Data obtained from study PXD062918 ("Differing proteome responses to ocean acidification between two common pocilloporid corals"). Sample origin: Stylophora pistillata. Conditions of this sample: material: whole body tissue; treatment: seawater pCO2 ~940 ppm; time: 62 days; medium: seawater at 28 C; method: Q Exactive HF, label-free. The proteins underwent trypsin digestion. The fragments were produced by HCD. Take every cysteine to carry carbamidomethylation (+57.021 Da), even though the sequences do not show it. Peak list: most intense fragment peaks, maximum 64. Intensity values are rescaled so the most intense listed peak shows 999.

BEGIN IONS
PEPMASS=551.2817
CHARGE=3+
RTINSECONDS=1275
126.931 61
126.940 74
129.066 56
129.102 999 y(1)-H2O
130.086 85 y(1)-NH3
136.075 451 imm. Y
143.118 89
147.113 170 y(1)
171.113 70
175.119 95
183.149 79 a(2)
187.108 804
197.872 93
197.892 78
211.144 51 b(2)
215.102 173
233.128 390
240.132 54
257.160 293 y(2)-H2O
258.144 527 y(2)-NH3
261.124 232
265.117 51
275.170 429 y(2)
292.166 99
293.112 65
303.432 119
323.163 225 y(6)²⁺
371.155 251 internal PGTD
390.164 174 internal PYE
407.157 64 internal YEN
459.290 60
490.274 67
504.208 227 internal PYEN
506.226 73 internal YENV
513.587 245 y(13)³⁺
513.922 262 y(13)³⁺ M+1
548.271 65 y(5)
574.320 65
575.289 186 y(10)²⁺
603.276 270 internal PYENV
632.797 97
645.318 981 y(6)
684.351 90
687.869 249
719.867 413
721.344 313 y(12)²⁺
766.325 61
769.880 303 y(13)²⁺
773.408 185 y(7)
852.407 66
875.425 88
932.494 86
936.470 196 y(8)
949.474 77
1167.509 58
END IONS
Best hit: IPYENVYKPGTDQK
How sure: 99%
Could also be: none close
Modifications: none
Formula: C75H114N18O24
Explained intensity: 64%
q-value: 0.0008
Measured neutral mass: 1650.823 Da